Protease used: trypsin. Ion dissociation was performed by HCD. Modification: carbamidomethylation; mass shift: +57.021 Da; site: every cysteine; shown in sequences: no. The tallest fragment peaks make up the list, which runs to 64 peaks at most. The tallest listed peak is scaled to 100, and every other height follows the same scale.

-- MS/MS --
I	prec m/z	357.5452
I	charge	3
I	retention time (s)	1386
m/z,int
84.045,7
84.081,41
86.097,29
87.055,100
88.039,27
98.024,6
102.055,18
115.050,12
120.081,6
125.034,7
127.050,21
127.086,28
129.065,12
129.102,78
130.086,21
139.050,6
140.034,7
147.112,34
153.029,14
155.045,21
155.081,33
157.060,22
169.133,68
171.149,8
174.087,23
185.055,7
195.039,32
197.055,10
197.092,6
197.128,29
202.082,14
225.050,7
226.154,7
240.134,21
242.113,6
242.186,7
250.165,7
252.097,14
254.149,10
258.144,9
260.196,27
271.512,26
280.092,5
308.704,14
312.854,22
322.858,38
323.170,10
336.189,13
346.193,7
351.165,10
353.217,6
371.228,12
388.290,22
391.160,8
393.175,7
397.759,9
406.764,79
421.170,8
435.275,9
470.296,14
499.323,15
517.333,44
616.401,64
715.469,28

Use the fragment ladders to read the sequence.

Since the precursor at m/z 357.5452 has charge 3+, its neutral mass is 1069.614 Da.

y ladder, starting at 19.018 for water plus a proton, read from the C-terminus:
y1 147.112: +128.094 = K
y2 260.196: +113.084 = L/I
y3 388.290: +128.094 = K
y4 517.333: +129.043 = E
y5 616.401: +99.068 = V
y6 715.469: +99.068 = V
The gap from the last y ion to the whole peptide (MH+) is 355.15, which corresponds to a gap, left open

These steps get as far as [gap 355.15]VVEKLK, leaving the gaps open. L = Leu or Ile.

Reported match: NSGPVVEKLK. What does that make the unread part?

- NSGP: calculated 355.149, observed 355.15
The whole peptide comes to 1069.613 Da, against 1069.614 measured.

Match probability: 0.99
Assigned peaks:
imm. E-H2O	84.045
imm. K-NH3	84.081
imm. L/I	86.097
a1	87.055
imm. E	102.055
internal GP-CO	127.086
y1-H2O	129.102
y1-NH3	130.086
y1	147.112
internal GP	155.081
internal PV-CO	169.133
a2	174.087
b2-NH3	185.055
internal PV	197.128
b2	202.082
internal EK-H2O	240.134
internal SGP	242.113
y2-H2O	242.186
y4-H2O²⁺	250.165
internal GPV	254.149
internal EK	258.144
y2	260.196
y7³⁺	271.512
y5²⁺	308.704
internal GPVV	353.217
internal EKL	371.228
y3	388.290
y7-H2O²⁺	397.759
y7²⁺	406.764
y8²⁺	435.275
internal VEKL	470.296
y4-H2O	499.323
y4	517.333
y5	616.401
y6	715.469